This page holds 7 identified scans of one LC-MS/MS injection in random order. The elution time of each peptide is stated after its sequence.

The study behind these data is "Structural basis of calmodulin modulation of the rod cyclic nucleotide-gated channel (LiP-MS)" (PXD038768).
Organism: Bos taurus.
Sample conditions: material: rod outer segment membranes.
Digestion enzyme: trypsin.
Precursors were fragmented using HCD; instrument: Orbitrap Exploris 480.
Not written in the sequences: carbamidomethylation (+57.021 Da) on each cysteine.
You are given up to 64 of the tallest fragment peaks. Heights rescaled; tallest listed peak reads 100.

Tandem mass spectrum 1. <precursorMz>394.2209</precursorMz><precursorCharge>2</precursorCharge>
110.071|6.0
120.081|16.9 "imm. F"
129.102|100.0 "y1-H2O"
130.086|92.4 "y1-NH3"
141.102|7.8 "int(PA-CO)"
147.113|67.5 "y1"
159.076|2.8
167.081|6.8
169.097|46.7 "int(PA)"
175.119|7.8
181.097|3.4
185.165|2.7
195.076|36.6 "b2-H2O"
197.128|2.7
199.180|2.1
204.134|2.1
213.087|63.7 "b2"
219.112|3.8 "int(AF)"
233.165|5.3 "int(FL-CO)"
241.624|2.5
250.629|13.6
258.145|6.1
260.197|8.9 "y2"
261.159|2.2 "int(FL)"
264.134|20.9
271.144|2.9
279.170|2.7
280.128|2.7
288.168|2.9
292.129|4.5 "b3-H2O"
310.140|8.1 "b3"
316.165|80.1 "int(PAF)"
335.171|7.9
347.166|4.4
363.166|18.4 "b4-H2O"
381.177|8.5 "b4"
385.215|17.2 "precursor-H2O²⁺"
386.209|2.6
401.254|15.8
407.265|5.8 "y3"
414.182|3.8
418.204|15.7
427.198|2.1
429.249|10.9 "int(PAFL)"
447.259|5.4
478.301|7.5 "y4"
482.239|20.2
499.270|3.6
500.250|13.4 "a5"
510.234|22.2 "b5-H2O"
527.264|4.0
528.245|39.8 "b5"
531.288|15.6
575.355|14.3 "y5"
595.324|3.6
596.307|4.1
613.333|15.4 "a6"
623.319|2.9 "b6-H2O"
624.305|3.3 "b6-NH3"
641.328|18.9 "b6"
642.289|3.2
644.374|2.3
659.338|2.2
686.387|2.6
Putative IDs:
1. [Gln->pyro-Glu]-QTPAFLK (near certain)
Elution time: 34.6 minutes

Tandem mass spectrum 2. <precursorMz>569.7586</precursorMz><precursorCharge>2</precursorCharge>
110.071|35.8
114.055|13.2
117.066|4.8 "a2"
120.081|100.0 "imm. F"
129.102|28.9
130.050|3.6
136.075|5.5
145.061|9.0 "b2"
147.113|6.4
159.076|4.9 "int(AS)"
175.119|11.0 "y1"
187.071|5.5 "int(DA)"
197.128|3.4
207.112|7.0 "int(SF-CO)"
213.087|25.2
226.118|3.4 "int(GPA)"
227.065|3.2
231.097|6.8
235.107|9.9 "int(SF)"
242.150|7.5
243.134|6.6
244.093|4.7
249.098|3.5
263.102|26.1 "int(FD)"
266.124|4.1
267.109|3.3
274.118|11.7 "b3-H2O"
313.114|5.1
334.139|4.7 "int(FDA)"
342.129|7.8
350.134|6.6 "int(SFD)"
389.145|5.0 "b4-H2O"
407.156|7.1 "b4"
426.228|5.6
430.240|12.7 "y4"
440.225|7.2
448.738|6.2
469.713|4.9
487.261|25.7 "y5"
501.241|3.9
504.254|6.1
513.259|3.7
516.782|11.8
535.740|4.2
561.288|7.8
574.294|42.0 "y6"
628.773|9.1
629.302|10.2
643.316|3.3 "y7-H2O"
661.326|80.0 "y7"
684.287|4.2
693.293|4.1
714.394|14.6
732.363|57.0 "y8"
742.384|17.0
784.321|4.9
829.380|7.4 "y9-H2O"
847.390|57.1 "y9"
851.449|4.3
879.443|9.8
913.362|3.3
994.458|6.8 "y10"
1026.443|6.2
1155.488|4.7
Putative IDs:
1. GSFDASSGPASR (near certain)
Elution time: 28.4 minutes

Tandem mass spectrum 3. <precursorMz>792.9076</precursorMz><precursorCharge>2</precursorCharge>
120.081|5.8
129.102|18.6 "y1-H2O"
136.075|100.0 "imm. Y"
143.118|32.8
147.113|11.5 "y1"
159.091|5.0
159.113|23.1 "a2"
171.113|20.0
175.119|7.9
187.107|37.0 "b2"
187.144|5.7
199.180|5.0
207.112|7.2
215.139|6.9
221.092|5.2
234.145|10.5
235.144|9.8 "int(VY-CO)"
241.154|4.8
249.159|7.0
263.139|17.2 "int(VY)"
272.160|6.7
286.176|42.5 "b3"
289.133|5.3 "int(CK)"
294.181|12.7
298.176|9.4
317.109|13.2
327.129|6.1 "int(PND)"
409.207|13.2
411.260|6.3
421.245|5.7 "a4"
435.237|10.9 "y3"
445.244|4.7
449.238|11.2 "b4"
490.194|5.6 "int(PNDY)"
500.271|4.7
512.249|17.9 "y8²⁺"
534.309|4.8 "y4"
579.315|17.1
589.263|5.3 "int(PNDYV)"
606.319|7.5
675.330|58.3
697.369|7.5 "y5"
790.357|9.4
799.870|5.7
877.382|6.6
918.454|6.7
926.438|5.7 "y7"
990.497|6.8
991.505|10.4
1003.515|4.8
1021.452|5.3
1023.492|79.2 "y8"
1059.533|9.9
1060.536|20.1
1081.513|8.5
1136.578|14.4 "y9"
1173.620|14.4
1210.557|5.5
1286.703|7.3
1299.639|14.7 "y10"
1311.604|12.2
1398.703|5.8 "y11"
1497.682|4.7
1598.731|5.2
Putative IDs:
1. SVVYLPNDYVCKK (near certain)
Likely co-fragmented peptide: VAYGDDGVTWTEYKDPGASESK (3+, m/z 792.36): b2 171.113, y2 234.145, y7 675.330, y8 790.357, y9 918.454, y10 1081.513, y11 1210.557, y12 1311.604, y13 1497.682, y14 1598.731
Elution time: 68.8 minutes

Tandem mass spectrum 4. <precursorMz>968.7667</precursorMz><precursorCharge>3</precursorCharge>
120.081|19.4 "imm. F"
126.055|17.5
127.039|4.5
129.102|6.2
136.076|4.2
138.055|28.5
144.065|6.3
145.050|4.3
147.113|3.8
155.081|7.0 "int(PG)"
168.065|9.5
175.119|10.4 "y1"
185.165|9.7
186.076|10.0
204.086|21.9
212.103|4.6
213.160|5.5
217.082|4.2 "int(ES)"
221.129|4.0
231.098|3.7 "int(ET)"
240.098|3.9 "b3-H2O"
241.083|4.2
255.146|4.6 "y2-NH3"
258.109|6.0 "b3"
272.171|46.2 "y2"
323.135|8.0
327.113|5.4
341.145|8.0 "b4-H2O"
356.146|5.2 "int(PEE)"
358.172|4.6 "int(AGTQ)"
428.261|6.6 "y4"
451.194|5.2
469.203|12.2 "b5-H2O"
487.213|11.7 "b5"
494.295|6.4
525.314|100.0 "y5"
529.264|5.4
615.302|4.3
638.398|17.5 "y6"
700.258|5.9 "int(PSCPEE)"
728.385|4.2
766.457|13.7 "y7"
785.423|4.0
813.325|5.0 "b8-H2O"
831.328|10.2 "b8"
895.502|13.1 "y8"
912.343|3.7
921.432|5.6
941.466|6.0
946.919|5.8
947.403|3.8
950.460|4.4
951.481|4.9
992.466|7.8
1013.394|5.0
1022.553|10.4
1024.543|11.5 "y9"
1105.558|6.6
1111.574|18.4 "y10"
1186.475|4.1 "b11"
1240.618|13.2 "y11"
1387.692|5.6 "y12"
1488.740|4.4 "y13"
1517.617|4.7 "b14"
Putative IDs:
1. EAGTQPSCPEETETFESEEQLPGVPR (near certain)
Elution time: 85.0 minutes

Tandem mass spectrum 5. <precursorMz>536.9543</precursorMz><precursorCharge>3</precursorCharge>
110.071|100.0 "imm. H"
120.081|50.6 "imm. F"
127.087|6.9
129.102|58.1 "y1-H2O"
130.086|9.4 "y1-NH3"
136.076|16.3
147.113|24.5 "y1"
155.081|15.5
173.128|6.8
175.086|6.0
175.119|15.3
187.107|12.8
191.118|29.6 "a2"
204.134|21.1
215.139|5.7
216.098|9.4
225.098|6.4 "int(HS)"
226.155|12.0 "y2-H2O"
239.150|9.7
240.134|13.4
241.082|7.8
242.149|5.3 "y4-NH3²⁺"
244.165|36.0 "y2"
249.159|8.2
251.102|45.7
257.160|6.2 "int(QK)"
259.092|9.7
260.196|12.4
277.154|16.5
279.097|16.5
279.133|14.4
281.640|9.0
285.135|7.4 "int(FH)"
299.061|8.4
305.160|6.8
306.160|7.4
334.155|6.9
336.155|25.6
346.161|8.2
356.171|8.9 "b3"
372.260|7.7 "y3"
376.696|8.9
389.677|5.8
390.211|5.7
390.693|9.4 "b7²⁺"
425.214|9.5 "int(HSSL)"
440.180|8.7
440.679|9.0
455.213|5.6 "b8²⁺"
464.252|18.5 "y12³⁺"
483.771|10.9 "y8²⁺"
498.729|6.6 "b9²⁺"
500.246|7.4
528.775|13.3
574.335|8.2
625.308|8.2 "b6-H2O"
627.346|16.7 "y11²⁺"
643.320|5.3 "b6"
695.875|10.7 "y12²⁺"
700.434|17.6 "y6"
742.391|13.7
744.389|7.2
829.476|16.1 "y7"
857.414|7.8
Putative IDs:
1. AFHSSLHESIQKPK (near certain)
Elution time: 33.2 minutes

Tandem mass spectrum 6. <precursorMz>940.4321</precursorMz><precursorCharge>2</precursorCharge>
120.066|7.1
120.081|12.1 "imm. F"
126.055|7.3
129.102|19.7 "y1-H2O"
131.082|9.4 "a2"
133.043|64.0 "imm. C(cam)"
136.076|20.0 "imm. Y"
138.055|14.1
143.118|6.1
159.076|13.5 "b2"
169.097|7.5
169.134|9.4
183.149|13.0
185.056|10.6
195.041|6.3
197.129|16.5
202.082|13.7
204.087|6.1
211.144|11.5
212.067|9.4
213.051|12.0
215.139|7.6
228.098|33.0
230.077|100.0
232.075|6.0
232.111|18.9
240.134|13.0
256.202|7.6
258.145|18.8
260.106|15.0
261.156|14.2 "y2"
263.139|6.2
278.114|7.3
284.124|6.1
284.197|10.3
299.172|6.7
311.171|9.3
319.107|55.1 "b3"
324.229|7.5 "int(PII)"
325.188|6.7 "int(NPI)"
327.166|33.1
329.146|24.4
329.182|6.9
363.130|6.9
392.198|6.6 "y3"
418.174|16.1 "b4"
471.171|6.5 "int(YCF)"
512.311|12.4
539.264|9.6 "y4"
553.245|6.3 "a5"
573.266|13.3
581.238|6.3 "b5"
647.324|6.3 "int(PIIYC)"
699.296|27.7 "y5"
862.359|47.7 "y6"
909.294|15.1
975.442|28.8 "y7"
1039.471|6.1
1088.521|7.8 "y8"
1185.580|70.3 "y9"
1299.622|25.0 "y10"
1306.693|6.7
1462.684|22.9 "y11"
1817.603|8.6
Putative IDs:
1. SACVYNPIIYCFMNK (near certain)
Elution time: 120.8 minutes

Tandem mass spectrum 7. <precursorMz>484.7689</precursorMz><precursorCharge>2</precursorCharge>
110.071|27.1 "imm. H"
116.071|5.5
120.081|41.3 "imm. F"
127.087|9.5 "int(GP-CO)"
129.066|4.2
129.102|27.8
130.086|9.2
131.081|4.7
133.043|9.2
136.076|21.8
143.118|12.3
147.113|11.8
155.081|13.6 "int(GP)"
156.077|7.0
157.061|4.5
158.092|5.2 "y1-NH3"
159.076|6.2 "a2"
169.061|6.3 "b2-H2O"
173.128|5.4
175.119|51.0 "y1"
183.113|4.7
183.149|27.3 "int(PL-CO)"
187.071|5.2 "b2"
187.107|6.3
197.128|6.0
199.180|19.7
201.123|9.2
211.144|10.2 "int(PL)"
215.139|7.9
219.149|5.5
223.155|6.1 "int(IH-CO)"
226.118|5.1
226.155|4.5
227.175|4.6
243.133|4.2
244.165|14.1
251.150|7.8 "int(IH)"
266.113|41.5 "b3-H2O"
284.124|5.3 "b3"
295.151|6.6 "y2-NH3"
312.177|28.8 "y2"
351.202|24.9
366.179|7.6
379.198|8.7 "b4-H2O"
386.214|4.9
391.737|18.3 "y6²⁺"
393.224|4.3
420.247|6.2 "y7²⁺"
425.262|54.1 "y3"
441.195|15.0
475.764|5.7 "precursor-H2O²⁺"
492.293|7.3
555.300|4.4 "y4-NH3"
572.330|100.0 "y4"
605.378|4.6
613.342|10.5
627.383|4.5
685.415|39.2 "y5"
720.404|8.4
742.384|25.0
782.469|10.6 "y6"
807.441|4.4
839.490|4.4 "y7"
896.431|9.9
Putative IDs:
1. EGPLFIHR (near certain)
Elution time: 55.0 minutes